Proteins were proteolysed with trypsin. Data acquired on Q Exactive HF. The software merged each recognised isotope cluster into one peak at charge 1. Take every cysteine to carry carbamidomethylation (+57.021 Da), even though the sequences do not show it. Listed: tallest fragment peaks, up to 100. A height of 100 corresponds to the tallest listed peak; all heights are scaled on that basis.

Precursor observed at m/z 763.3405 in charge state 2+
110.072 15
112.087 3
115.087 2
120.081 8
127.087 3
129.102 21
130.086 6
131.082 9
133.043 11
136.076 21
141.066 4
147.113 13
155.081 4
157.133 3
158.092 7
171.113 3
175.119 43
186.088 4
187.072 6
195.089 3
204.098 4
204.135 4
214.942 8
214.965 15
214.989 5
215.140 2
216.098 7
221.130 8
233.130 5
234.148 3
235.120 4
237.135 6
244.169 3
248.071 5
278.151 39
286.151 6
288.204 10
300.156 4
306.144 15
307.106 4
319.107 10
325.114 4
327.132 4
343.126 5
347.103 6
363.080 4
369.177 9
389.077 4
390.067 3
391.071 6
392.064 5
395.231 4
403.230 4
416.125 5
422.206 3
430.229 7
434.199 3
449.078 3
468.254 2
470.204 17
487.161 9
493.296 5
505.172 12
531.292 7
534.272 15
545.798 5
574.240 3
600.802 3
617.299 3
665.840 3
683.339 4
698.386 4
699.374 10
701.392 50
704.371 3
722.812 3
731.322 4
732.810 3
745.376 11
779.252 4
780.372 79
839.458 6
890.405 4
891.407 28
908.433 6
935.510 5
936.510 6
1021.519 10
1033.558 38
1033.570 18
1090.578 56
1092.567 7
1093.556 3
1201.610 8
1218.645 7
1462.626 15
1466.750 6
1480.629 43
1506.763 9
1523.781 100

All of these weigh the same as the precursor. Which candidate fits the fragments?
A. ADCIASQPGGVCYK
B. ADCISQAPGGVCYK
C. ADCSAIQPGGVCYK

C. Count the b and y ions that match: 6 for A, 5 for B and 8 for C.

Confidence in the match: secure
Fragment annotation:
y1: 147.113
y3: 470.204
y7: 780.372
y8: 908.433
y9: 1021.519
b2: 187.072
b3: 347.103
b5: 505.172
y1-H2O: 129.102
y1-NH3: 130.086
y8-NH3: 891.407
b4-H2O: 416.125
b5-H2O: 487.161
a3: 319.107
C(cam) immonium: 133.043
Y immonium: 136.076